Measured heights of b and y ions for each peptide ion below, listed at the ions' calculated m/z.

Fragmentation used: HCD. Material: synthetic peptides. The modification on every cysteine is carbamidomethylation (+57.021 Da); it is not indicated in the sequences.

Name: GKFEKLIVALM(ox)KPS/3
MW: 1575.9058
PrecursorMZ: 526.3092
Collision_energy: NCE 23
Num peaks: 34
106.050 7 y1
186.124 62 b2
203.103 30 y2
296.162 16 y5^2
331.198 14 y3
331.681 28 y6^2
333.192 6 b3
352.211 10 b6^2
381.215 50 y7^2
408.753 70 b7^2
437.757 11 y8^2
458.287 86 b8^2
462.235 22 b4
478.233 45 y4
493.805 57 b9^2
494.299 28 y9^2
550.347 24 b10^2
558.346 7 y10^2
590.330 9 b5
591.317 66 y5
622.868 13 y11^2
623.865 7 b11^2
662.354 100 y6
687.913 12 b12^2
696.402 97 y12^2
703.414 15 b6
761.423 44 y7
816.498 22 b7
874.507 5 y8
915.566 9 b8
986.603 5 b9
987.591 4 y9
1099.687 1 b10
1246.723 1 b11

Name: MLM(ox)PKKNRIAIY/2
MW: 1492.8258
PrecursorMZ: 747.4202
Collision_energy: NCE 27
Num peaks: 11
245.132 23 b2
392.167 23 b3
508.281 8 b8^2
551.840 38 y9^2
600.341 23 b10^2
625.358 62 y10^2
656.883 46 b11^2
681.900 8 y11^2
749.430 15 y6
877.525 23 y7
1102.673 100 y9

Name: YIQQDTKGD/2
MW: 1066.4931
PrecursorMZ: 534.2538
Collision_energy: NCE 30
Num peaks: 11
134.045 5 y1
191.066 18 y2
277.155 45 b2
319.161 28 y3
396.180 32 y7^2
405.213 19 b3
420.209 36 y4
535.236 36 y5
663.294 37 y6
791.353 100 y7
904.437 13 y8

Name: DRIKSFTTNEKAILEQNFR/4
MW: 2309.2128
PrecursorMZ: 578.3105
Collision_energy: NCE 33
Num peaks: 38
175.119 18 y1
272.135 9 b2
300.677 7 b5^2
322.187 13 y2
347.169 2 y5^2
374.211 9 b6^2
385.219 7 b3
403.711 4 y6^2
424.735 2 b7^2
436.230 33 y3
464.581 21 b12^3
475.259 3 b8^2
502.275 12 b13^3
513.314 26 b4
532.280 6 b9^2
539.970 5 b14^3
559.819 6 y9^2
564.289 77 y4
582.984 4 b15^3
596.801 14 b10^2
600.346 8 b5
624.341 4 y10^2
660.849 27 b11^2
681.362 13 y11^2
693.331 100 y5
696.367 61 b12^2
731.886 19 y12^2
747.415 9 b6
752.910 30 b13^2
782.410 17 y13^2
806.416 87 y6
809.452 5 b14^2
848.462 3 b7
899.460 4 y15^2
919.500 23 y7
949.510 4 b8
990.537 22 y8
1192.596 4 b10

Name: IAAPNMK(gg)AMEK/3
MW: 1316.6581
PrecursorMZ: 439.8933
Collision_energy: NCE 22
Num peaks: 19
147.113 11 y1
185.128 23 b2
256.166 5 b3
276.155 4 y2
353.218 1 b4
360.689 3 y5^2
407.196 3 y3
420.723 2 b7^2
426.209 8 y6^2
467.261 6 b5
478.233 18 y4
531.757 100 y8^2
567.276 76 y9^2
598.302 6 b6
602.794 43 y10^2
720.371 7 y5
851.411 3 y6
965.454 3 y7
1062.507 3 y8

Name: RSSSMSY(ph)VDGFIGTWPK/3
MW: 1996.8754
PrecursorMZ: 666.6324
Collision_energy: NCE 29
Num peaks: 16
147.113 25 y1
244.166 51 y2
430.245 11 y3
549.245 50 b5
588.314 100 y5
636.277 27 b6
701.398 64 y6
848.466 8 y7
879.307 70 b7
905.488 41 y8
978.375 14 b8
1020.515 50 y9
1093.402 11 b9
1119.583 11 y10
1150.423 47 b10
1297.492 36 b11

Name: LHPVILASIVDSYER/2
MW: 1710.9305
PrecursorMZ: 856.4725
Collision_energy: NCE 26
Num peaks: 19
175.119 2 y1
251.150 83 b2
447.271 5 b4
554.257 6 y4
560.355 6 b5
669.284 3 y5
673.440 4 b6
731.401 19 y13^2
744.477 4 b7
768.352 6 y6
799.930 7 y14^2
831.509 1 b8
881.436 3 y7
968.468 13 y8
1039.505 14 y9
1152.589 14 y10
1265.674 11 y11
1364.742 3 y12
1461.795 100 y13

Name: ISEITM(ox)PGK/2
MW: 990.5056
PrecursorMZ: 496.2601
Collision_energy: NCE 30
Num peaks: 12
147.113 3 y1
201.123 29 b2
204.134 3 y2
301.187 75 y3
330.166 13 b3
331.681 1 y6^2
439.718 3 y8^2
448.222 11 y4
549.270 37 y5
662.354 35 y6
791.397 50 y7
878.429 100 y8